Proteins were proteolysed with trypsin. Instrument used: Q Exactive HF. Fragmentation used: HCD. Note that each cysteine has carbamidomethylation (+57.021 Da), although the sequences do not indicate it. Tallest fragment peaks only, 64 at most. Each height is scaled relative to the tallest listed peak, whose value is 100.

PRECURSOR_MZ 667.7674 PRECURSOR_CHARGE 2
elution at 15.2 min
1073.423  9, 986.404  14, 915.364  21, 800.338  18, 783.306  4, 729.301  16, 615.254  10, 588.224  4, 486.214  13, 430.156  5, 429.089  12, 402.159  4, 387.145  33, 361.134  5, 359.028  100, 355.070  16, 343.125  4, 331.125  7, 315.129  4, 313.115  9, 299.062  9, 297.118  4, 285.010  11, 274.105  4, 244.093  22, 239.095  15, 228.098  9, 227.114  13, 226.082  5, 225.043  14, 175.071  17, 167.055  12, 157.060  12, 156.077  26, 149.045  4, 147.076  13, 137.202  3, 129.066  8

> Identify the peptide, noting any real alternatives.
* SSSSADANEVCAH: 0.99

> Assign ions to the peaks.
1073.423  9 y10, 986.404  14 y9, 915.364  21 y8, 800.338  18 y7, 783.306  4 y7-NH3, 729.301  16 y6, 615.254  10 y5, 588.224  4 b7-H2O, 486.214  13 y4, 430.156  5 int DANE, 429.089  12 none, 402.159  4 b5-H2O, 387.145  33 y3, 361.134  5 int SSAD, 359.028  100 none, 355.070  16 none, 343.125  4 none, 331.125  7 b4-H2O, 315.129  4 int ANE, 313.115  9 none, 299.062  9 none, 297.118  4 int ANE-H2O, 285.010  11 none, 274.105  4 int SAD, 244.093  22 b3-H2O, 239.095  15 none, 228.098  9 none, 227.114  13 y2, 226.082  5 none, 225.043  14 none, 175.071  17 b2, 167.055  12 none, 157.060  12 b2-H2O, 156.077  26 y1, 149.045  4 none, 147.076  13 a2, 137.202  3 none, 129.066  8 none